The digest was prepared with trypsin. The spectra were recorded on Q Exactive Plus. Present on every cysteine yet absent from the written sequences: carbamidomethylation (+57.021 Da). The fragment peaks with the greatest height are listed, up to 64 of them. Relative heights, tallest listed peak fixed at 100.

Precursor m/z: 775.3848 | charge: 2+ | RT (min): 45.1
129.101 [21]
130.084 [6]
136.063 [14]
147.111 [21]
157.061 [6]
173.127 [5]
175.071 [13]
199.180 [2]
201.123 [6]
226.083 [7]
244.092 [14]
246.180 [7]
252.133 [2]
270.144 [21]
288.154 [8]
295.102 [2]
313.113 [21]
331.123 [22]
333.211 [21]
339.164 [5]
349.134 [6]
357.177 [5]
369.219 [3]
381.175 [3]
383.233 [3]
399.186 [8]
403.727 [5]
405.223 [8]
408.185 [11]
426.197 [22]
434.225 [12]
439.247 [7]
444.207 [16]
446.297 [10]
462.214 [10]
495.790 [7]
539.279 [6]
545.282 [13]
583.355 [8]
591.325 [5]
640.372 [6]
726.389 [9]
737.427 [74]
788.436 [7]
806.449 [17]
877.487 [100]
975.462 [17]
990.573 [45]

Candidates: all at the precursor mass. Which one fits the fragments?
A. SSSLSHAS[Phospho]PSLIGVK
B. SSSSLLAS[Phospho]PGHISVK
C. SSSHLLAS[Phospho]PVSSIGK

Selected: B, SSSSLLAS[Phospho]PGHISVK.

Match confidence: very strong
What each peak is: 129.101 y1-H2O, 130.084 y1-NH3, 147.111 y1, 157.061 b2-H2O, 173.127 int. SL-CO, 175.071 b2, 201.123 int. SL, 244.092 b3-H2O, 246.180 y2, 270.144 int. SSL-H2O, 288.154 int. SSL, 331.123 b4-H2O, 333.211 y3, 349.134 b4, 369.219 y7++, 403.727 y8-H3PO4++, 405.223 int. PGHI, 434.225 a5, 439.247 y9-H3PO4++, 444.207 b5-H2O, 446.297 y4, 462.214 b5, 495.790 y10-H3PO4++, 583.355 y5, 591.325 int. PGHISV, 640.372 y6, 726.389 precursor-H3PO4++, 737.427 y7, 806.449 y8-H3PO4, 877.487 y9-H3PO4, 975.462 y9, 990.573 y10-H3PO4